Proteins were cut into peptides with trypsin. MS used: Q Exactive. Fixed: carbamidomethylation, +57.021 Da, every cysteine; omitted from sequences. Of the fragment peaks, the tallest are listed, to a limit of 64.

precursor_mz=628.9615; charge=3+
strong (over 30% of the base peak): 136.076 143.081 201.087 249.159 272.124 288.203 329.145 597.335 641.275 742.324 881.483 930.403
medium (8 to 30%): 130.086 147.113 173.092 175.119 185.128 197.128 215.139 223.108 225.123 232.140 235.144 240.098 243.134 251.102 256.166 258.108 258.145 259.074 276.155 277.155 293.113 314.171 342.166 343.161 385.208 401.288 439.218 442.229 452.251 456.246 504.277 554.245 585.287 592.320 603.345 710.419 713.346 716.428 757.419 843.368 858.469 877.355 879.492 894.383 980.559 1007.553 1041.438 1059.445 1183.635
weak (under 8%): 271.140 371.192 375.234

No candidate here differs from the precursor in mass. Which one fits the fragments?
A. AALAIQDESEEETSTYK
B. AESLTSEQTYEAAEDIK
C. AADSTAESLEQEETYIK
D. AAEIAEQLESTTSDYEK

D, AAEIAEQLESTTSDYEK. Matched ions (b and y): 3 for A, 2 for B, 3 for C and 15 for D.

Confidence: 0.99
Peak annotations: [(130.086, "y1-17"), (136.076, "imm. Y"), (143.081, "b2"), (147.113, "y1"), (173.092, "AE-28 internal"), (185.128, "IA internal"), (201.087, "AE internal"), (215.139, "EI-28 internal"), (225.123, "EI-18 internal"), (240.098, "EQ-18 internal"), (243.134, "EI internal"), (258.108, "EQ internal"), (258.145, "y2-18"), (272.124, "b3"), (276.155, "y2"), (293.113, "YE internal"), (314.171, "AEI internal"), (329.145, "AEQ internal"), (371.192, "EQL internal"), (385.208, "b4"), (439.218, "y3"), (442.229, "IAEQ internal"), (456.246, "b5"), (554.245, "y4"), (585.287, "b6"), (641.275, "y5"), (713.346, "b7"), (742.324, "y6"), (843.368, "y7"), (930.403, "y8"), (1041.438, "y9-18"), (1059.445, "y9")]